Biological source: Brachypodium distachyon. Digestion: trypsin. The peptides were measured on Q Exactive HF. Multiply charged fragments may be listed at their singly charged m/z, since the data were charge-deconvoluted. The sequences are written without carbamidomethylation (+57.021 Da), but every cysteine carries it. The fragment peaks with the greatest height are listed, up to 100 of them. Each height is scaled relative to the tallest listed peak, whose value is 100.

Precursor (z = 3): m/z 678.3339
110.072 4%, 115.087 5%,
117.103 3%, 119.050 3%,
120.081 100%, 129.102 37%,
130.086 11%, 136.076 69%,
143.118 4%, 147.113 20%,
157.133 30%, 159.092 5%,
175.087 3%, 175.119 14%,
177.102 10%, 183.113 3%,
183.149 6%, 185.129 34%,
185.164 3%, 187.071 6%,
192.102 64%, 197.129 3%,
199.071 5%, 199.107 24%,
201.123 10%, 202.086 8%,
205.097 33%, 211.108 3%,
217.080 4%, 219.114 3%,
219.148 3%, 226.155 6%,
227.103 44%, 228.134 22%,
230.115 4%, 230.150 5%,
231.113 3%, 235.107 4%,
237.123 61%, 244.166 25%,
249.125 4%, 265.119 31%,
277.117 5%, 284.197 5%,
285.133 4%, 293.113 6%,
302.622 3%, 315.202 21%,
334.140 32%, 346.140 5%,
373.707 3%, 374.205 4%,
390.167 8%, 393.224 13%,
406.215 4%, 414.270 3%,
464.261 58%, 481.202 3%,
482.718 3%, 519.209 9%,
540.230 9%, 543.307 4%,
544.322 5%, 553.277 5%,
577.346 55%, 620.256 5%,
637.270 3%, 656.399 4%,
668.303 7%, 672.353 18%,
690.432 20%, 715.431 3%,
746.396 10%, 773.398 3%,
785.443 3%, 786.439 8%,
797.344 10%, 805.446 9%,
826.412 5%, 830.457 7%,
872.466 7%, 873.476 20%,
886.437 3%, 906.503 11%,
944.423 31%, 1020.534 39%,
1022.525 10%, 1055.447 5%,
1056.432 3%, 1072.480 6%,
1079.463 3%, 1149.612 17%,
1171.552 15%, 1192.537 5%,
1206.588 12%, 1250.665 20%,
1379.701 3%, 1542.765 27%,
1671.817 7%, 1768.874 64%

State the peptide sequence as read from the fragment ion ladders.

Precursor at m/z 678.3339 and 3+, hence neutral mass 2031.980 Da.

Take water plus a proton (19.018) as the start and read the y series from the C-terminus:
y1 175.119: +156.101 = R
y3 393.224: +218.105 = possibly A + F (order not shown)
y4 464.261: +71.037 = A
y5 577.346: +113.085 = L/I
y6 690.432: +113.086 = L/I
y7 805.446: +115.014 = D
y8 906.503: +101.057 = T
y10 1149.612: +243.109 = possibly D + K, or G + W (order not shown)
y11 1250.665: +101.053 = T
y12 1379.701: +129.036 = E
y13 1542.765: +163.064 = Y
y14 1671.817: +129.052 = E
y15 1768.874: +97.057 = P
Delta (MH+ - last y): 264.11 = possibly T + Y (order not shown)

So far the sequence reads (264.11 Da)PEYET(243.109 Da)TDLLA(218.105 Da)R, with masses in place of the unread parts. L = Leu or Ile.

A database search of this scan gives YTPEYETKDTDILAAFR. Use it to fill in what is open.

The gap of 264.11 is YT, calculated 264.111.
The gap of 243.109 is KD, calculated 243.122.
The gap of 218.105 is AF, calculated 218.106.
Calculated mass 2031.979 Da; observed 2031.980 Da.

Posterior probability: 0.99
Assigned peaks: 120.081 = Imm-F; 136.076 = Imm-Y; 1768.874 = y15; 237.123 = a2; 464.261 = y4; 577.346 = y5; 227.103 = internal PE; 185.129 = internal LA; 265.119 = b2; 157.133 = internal LA-CO; 1542.765 = y13; 199.107 = internal TP; 1250.665 = y11; 690.432 = y6; 1149.612 = y10; 175.119 = y1; 393.224 = y3; 906.503 = y8; 805.446 = y7; 519.209 = internal PEYE; 390.167 = internal PEY; 1671.817 = y14; 293.113 = internal EY; 620.256 = internal PEYET; 230.150 = internal TK; 199.071 = internal DT-H2O; 217.080 = internal DT; 1379.701 = y12; 219.114 = internal AF